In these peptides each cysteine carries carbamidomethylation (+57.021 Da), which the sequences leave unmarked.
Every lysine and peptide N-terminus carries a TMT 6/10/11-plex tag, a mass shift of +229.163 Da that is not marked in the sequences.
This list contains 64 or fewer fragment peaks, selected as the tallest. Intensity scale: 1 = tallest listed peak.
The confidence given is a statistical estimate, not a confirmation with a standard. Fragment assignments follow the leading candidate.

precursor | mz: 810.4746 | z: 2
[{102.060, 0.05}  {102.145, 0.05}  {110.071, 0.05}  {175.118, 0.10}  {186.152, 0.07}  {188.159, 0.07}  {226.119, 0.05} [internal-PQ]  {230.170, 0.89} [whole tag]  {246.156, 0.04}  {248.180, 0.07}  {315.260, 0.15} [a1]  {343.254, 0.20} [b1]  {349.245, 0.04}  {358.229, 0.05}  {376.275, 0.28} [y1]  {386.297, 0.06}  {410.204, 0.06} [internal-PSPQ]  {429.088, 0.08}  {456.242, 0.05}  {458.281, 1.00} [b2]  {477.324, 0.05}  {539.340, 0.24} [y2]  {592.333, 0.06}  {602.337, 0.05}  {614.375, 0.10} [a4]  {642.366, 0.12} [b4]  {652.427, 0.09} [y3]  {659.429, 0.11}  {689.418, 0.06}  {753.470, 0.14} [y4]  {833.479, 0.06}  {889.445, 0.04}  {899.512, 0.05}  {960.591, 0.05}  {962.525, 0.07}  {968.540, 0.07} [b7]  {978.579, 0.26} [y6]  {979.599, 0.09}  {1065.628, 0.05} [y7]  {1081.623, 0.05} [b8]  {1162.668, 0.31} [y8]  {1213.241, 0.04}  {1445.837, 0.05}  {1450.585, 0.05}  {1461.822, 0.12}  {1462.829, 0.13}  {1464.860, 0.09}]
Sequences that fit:
1. LDPSPQTIYK - near certain, 99%
Formula: C69[13C]8H124N14[15N]2O21
Error: +0.6 ppm
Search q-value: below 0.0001
Neutral mass: 1618.935 Da

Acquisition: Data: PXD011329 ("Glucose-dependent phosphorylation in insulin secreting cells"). In terms of species, the sample is from Rattus norvegicus. Sample details: strain: INS-1E; material: cell lysate; medium: Krebs-Ringer bicarbonate HEPES buffer; multiplexed conditions: high glucose 16.7 mM and low glucose 2.5 mM at 5, 30 and 60 min. Proteolytic enzyme: trypsin. The mass spectrometer used for acquisition was LTQ Orbitrap Elite.